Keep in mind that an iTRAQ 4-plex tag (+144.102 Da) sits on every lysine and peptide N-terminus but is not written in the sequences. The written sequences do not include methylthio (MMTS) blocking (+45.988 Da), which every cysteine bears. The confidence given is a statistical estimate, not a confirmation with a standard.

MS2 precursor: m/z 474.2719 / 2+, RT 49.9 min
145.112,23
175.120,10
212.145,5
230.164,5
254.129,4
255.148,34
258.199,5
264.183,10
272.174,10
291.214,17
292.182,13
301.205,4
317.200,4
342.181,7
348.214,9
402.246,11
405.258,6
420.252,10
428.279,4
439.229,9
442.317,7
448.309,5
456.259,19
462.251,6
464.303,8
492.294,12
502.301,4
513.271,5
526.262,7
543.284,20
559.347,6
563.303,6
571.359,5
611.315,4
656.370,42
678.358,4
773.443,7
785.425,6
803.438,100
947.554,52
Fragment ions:
ion	m/z
y1	175.120
y2	272.174
y4	456.259
y5	543.284
y6	656.370
b1	292.182
b2	405.258
b3	492.294
b6	773.443
y2-NH3	255.148
y3-NH3	342.181
y4-NH3	439.229
y5-NH3	526.262
a1	264.183
a3	464.303
p	947.554
tag ion	145.112
Proposed peptide: FLSPSPR
Estimated probability: 99%
Elemental formula: C41[13C]3H70N11[15N]O11
Mass error: -6.9 ppm
Explained intensity: 55%
Backbone bonds with an ion: 5 of 6
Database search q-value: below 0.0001
From protein: Cell shape-determining protein MreB (mreB, A0A2W1KDQ0)
Taxon: Acidithiobacillus ferrooxidans
Observed mass: 946.529 Da

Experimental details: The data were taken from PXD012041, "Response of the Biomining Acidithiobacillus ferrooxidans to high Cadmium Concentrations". The sample analysed here came from Acidithiobacillus ferrooxidans ATCC 53993. Recorded for this sample: strain: ATCC 53993; material: cells; itraq mix: control (114), adapted to 100 mM CdSO4 (115), 60 min shock in 75 mM CdSO4 (116). Proteolysis was carried out with trypsin. Data were collected on TripleTOF 5600.